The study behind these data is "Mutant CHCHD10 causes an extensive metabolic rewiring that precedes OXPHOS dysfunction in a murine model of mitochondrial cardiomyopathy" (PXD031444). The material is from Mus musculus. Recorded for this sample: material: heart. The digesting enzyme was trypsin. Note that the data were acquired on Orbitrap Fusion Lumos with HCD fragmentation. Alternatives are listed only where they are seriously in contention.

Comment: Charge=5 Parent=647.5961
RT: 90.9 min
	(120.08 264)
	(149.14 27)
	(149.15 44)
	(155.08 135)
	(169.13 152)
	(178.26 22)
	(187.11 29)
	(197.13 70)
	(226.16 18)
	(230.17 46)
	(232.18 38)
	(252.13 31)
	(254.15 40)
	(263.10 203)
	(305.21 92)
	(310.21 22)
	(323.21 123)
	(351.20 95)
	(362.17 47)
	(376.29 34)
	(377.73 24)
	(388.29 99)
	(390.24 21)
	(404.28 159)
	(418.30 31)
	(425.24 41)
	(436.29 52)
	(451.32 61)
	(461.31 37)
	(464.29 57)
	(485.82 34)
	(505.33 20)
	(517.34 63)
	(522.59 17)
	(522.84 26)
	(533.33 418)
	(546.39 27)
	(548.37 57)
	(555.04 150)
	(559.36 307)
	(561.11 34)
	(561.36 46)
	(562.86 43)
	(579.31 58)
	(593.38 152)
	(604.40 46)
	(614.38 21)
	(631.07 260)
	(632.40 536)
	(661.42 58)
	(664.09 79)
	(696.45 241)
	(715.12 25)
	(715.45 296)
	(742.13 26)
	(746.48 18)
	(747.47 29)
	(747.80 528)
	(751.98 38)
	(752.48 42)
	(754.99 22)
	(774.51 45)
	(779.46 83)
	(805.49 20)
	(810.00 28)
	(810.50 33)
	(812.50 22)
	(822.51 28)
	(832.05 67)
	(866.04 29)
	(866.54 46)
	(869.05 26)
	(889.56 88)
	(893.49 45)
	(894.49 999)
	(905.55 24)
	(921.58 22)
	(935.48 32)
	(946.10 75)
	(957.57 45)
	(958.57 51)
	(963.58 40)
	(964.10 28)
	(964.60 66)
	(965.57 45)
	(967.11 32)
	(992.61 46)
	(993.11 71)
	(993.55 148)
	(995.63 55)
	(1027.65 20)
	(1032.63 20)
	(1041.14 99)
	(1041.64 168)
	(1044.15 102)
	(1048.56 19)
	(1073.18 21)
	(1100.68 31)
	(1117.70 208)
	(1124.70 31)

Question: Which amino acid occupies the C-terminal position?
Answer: Lysine, K.

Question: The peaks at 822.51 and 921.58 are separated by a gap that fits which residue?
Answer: The gap comes to 99.07. The residue that fits is valine (V), residue mass 99.07.

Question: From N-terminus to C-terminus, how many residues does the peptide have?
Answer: Residue count: 21.

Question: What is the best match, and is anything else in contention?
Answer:
#1 [TMTpro]-VEVFDVPGPVLDLK[TMTpro]PVVTNRK[TMTpro], very high, 99%

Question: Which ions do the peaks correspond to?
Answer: 120.08 imm(F), 155.08 internal-PG, 169.13 internal-VP-CO, 197.13 internal-VP, 252.13 internal-PGP, 254.15 internal-VPG, 263.10 internal-FD, 305.21 whole tag, 310.21 internal-PVL, 351.20 internal-VPGP, 362.17 internal-VFD, 376.29 a1, 404.28 b1, 425.24 internal-PVLD, 451.32 y1, 464.29 internal-PGPVL, 505.33 a2, 517.34 y8³⁺, 533.33 b2, 546.39 internal-LK[TMTpro], 555.04 y9³⁺, 559.36 y7²⁺, 579.31 internal-PGPVLD, 593.38 y10³⁺, 604.40 a3, 614.38 b3-H2O, 631.07 y11³⁺, 632.40 b3, 661.42 internal-DLK[TMTpro], 664.09 y12³⁺, 696.45 y13³⁺, 715.45 y14³⁺, 747.80 y15³⁺, 774.51 internal-LDLK[TMTpro], 779.46 b4, 805.49 y4-NH3, 822.51 y4, 832.05 y9²⁺, 889.56 y10²⁺, 894.49 b5, 921.58 y5, 946.10 y11²⁺, 993.55 b6, 995.63 y12²⁺, 1100.68 y7-NH3, 1117.70 y7

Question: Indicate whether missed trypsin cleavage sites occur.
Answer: No cut occurred after R20, so the count is 1.